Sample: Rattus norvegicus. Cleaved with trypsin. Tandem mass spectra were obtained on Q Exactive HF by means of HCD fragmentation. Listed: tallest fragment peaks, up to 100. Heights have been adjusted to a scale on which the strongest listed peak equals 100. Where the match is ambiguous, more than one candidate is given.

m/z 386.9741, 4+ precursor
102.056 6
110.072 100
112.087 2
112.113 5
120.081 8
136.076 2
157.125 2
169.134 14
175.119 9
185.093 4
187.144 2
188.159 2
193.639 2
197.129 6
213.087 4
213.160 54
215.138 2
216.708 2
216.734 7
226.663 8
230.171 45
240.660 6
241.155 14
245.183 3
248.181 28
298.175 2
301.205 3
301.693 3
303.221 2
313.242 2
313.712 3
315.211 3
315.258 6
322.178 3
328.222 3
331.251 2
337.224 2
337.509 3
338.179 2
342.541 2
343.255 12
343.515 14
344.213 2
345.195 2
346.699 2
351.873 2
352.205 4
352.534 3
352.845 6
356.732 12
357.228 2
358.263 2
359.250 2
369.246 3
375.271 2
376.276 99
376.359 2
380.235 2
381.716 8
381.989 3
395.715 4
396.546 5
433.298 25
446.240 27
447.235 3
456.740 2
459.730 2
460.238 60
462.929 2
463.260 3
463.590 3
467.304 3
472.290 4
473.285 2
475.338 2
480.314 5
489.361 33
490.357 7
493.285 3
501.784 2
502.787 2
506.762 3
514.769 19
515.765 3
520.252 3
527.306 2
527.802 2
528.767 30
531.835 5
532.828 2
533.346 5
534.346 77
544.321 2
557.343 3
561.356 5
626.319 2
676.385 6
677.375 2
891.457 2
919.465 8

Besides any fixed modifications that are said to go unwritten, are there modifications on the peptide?
Yes, it has a TMT 6/10/11-plex tag on the N-terminus, carbamidomethylation on C3 and a TMT 6/10/11-plex tag on K8.

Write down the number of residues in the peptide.
Residue count: 8.

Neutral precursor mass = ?
From (m/z − 1.00728) × 4 we get 1543.867 Da.

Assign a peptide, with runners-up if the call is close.
[TMT6plex]-RPC[Carbamidomethyl]FEHLK[TMT6plex], probability 95%

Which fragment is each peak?
Imm-E	102.06
Imm-H	110.07
Imm-R-NH3	112.09
Imm-F	120.08
b1 2+	193.64
intact tag	230.17
y2 2+	245.18
y3 2+	313.71
b3 2+	322.18
b6 3+	352.85
y1-H2O	358.26
y1-NH3	359.25
y1	376.28
b4 2+	395.72
b5 2+	460.24
y2	489.36
b6-NH3 2+	520.25
b6 2+	528.77
b3-NH3	626.32
b5	919.47

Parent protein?
Afamin (Afm, P36953), residues 507 to 514.

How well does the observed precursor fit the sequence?
m/z calculated: 386.9748. Resulting error: -1.7 ppm.